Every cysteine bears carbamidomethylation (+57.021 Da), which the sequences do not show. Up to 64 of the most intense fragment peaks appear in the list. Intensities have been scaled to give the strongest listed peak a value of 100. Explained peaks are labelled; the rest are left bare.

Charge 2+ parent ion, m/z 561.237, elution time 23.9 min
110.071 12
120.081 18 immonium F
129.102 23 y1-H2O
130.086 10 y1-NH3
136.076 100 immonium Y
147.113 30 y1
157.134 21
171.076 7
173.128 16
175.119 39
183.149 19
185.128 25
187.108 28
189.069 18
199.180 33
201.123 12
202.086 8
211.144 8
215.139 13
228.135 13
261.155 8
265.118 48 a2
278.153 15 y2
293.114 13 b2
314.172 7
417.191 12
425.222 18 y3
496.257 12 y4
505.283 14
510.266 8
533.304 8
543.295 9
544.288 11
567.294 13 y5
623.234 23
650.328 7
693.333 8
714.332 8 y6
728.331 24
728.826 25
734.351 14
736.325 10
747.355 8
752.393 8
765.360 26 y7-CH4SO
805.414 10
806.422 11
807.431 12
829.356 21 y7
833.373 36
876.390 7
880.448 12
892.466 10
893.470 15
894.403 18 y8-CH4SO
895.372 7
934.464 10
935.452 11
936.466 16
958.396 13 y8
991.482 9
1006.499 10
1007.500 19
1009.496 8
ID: YEDM[Oxidation]AAFMK (confidence 99%)
Modifications: oxidation on M4; Elemental formula: C49H72N10O16S2; Calculated monoisotopic mass: 1120.4569 Da; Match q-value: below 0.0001; Source protein: 14-3-3 protein sigma (SFN, Q0VC36); Organism: Bos taurus; Observed mass: 1120.459 Da; Order not shown by the fragments: none

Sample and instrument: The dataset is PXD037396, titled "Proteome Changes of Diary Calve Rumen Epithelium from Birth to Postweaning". The material is from Bos taurus. Experimental condition: strain: Holstein; material: rumen epithelium. Digestion enzyme: trypsin. The instrument was Q Exactive HF, and the fragmentation method was HCD.